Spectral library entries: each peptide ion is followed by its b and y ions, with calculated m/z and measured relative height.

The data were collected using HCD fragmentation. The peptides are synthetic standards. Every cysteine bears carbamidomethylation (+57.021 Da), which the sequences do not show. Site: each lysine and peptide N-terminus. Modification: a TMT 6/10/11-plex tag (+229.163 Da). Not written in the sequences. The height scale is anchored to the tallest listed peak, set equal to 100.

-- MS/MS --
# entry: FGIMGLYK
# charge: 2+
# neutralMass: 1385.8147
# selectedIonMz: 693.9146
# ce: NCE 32
|Product m/z|Int.|annotation|
|---:|---:|---:|
|376.276|54|y1|
|377.239|58|b1|
|434.260|50|b2|
|539.339|59|y2|
|547.344|88|b3|
|652.423|19|y3|
|678.385|58|b4|
|709.445|84|y4|
|735.406|33|b5|
|840.485|100|y5|
|848.490|48|b6|
|953.569|18|y6|
|1010.591|76|y7|
|1011.553|47|b7|

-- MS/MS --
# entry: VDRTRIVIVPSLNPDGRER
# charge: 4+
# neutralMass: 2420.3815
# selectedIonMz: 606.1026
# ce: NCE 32
|Product m/z|Int.|annotation|
|---:|---:|---:|
|175.119|22|y1|
|259.146|100|y4 2+|
|365.186|22|y6 2+|
|444.266|22|b2|
|565.016|11|b13 3+|
|660.048|11|y17 3+|
|733.456|11|b11 2+|
|749.764|11|b18 3+|
|953.060|11|b15 2+|

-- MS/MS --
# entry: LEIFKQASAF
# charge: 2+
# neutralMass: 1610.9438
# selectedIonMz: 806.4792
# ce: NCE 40
|Product m/z|Int.|annotation|
|---:|---:|---:|
|166.086|5|y1|
|237.123|3|y2|
|343.254|43|b1|
|472.297|100|b2|
|545.357|29|b5 2+|
|585.381|44|b3|
|609.387|46|b6 2+|
|644.905|24|b7 2+|
|688.421|24|b8 2+|
|723.940|6|b9 2+|
|732.449|26|b4|
|880.509|12|y6|
|1027.577|10|y7|
|1089.707|2|b5|
|1140.661|4|y8|
|1269.704|4|y9|